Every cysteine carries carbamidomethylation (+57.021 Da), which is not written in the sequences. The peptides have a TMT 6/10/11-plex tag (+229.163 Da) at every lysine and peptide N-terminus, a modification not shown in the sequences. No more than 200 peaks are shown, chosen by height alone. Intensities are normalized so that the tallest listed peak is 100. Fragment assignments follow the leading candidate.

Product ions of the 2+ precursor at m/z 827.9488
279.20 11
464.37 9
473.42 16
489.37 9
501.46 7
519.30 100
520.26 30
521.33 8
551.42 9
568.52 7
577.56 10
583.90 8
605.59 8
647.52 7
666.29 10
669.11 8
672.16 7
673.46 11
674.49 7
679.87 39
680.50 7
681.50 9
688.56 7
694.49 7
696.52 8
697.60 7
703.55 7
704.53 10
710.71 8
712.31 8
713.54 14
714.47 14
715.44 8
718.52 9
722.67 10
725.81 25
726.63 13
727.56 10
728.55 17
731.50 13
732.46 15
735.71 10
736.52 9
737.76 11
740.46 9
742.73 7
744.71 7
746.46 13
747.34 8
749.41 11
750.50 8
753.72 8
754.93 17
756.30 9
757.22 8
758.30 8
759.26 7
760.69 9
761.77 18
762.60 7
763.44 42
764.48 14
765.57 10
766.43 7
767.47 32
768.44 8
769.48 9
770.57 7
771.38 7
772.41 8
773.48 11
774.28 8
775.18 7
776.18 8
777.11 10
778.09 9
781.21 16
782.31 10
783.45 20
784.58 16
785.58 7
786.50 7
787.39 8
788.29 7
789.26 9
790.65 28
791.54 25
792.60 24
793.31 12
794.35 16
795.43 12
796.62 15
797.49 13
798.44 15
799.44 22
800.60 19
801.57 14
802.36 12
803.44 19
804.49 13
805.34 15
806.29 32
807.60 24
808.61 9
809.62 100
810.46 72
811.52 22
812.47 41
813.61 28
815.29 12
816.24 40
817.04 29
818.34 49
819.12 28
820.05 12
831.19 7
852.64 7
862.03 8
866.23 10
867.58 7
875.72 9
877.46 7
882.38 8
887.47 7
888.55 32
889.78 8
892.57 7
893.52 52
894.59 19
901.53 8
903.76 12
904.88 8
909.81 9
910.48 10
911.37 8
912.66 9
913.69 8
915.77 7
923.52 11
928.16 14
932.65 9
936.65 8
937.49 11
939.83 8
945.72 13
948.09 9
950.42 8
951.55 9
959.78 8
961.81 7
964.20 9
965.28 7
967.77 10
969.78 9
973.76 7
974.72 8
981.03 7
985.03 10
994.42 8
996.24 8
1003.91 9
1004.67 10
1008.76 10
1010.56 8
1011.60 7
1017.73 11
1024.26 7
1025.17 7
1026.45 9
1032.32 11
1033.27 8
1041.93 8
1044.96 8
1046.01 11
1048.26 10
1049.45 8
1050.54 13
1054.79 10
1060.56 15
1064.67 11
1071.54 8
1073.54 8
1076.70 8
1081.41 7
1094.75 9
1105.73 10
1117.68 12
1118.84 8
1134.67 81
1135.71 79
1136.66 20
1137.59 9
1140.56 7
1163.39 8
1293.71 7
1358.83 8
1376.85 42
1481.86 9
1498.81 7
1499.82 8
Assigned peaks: 279.20 y_2, 666.29 y_7, 767.47 y_8, 937.49 y_10, 1050.54 y_11, 605.59 b_3, 718.52 b_4, 888.55 b_6, 1060.56 b_8, 1117.68 b_9, 1376.85 b_12, 1358.83 b_12-H2O, 464.37 a_2, 768.44 y_8 13C, 1118.84 b_9 13C
Matches:
  DFILGITAGGTTPY, 0.55

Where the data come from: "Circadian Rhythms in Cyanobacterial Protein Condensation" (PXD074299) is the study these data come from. Organism of origin: Synechococcus elongatus PCC 7942 = FACHB-805. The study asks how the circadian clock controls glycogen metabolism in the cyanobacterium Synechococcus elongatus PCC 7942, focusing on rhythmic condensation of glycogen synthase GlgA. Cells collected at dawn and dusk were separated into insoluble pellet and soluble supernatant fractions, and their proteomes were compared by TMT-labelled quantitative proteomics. Cleaved with trypsin. The instrument was Orbitrap Fusion Lumos, and the fragmentation method was CID. Fragments were measured at unit resolution, so match them within 0.5 m/z.